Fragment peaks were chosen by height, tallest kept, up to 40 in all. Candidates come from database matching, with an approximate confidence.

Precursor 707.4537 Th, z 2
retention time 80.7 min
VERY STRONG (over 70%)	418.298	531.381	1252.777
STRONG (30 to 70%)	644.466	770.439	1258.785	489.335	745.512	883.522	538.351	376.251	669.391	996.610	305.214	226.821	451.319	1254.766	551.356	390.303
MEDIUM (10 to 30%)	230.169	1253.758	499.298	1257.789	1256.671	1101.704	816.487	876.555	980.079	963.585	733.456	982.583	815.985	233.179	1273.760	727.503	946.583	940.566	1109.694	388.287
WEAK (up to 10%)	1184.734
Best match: (+304.21)-LLLTMSK(+304.21) (99%)
Modifications: a TMTpro tag on the N-terminus and a TMTpro tag on K7; Chemical formula: C52[13C]14H118N10[15N]4O16S; Precursor mass error: +0.5 ppm; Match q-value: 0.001; From protein: Phospholipase D family protein (Bd1516, Q6MMV7); Residues: 455-461; Taxon: Bdellovibrio bacteriovorus; Measured neutral mass: 1412.893 Da
Fragment assignments: {"whole tag": 305.214, "a1": 390.303, "b1": 418.298, "y1": 451.319, "b2": 531.381, "y2": 538.351, "b3": 644.466, "y3": 669.391, "b4-18": 727.503, "b4": 745.512, "y4": 770.439, "b5": 876.555, "y5": 883.522, "b6": 963.585, "y6": 996.610}
Apparently also in the isolation window: (+304.21)-ALPFIGDGLK(+304.21)PVQR, charge 3, m/z 707.10; its peaks: b2 489.335, y4 499.298, b4 733.456, y7 1101.704, y9 1273.760

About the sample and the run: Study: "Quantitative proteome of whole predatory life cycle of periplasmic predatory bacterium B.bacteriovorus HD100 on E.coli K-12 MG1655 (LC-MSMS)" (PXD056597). The origin of the sample is Bdellovibrio bacteriovorus HD100. Experimental condition: strain: HD100 and K-12 MG1655; material: cell pellet; genotype: wild type; medium: Ca/HEPES buffer. The proteins were cleaved with trypsin. The experiment used Orbitrap Fusion Lumos as its mass spectrometer.